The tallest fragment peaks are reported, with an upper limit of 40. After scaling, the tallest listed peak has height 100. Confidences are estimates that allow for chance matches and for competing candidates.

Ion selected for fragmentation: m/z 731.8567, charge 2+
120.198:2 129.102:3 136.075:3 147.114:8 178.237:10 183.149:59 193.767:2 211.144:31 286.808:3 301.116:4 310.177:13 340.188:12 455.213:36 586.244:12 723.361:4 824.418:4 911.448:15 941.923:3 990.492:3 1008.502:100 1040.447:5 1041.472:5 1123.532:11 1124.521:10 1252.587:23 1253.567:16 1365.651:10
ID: PLEDPSTGNEIYK, probability 99%
Mods: none | Monoisotopic mass: 1461.6987 Da | Error: +0.1 ppm | Intensity explained: 87% | Bond coverage: 10 of 12 | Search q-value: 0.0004 | Protein: V-type proton ATPase subunit a (LOC113500605, A0A7E5W9D6) | Protein positions: 206-218 | Measured neutral mass: 1461.699 Da | Order not shown by the fragments: G8-E10
Ion assignments: 129.102 (y(1)-H2O), 136.075 (imm Y), 147.114 (y(1)), 183.149 (a(2)), 211.144 (b(2)), 301.116 (int(GNE)), 310.177 (y(2)), 340.188 (b(3)), 455.213 (b(4)), 586.244 (int(PSTGNE)), 723.361 (y(6)), 824.418 (y(7)), 911.448 (y(8)), 990.492 (y(9)-H2O), 1008.502 (y(9)), 1040.447 (b(10)), 1123.532 (y(10)), 1252.587 (y(11)), 1365.651 (y(12))

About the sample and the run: Organisms in this study: Spodoptera frugiperda and Trichoplusia ni. Sample details: strain: High Five; material: cells; extract: tryptic peptides, high pH reversed-phase prefractionated; method: MaxQuant Andromeda peak list, HCD FTMS. For digestion, trypsin was used. These are deconvoluted peaks, so an ion of higher charge, the precursor included, can appear at its 1+ m/z.